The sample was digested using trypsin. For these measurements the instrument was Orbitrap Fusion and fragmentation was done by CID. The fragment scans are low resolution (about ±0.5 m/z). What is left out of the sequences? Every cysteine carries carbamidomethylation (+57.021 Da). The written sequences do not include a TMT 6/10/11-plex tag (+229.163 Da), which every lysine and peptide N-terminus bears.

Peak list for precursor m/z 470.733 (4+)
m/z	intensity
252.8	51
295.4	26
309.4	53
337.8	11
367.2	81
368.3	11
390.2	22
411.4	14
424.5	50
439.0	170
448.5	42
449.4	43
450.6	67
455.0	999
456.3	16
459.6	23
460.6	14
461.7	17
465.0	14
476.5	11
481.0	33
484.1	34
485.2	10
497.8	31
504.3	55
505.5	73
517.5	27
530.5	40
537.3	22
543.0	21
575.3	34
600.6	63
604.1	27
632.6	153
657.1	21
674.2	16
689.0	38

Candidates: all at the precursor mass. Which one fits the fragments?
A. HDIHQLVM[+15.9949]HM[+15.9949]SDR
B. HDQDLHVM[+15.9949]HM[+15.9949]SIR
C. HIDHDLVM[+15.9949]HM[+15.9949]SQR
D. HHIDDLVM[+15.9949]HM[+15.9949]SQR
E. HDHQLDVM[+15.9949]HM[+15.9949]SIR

D (HHIDDLVM[+15.9949]HM[+15.9949]SQR). b and y ion matches: 4 for A, 3 for B, 15 for C, 21 for D and 2 for E.

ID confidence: confident, 99%
Ion assignments:
y10²⁺: 632.6
b1: 367.2
b2: 504.3
b7²⁺: 530.5
y11²⁺: 689.0
y8²⁺: 517.5
y3: 390.2
y4: 537.3
b1 M+1: 368.3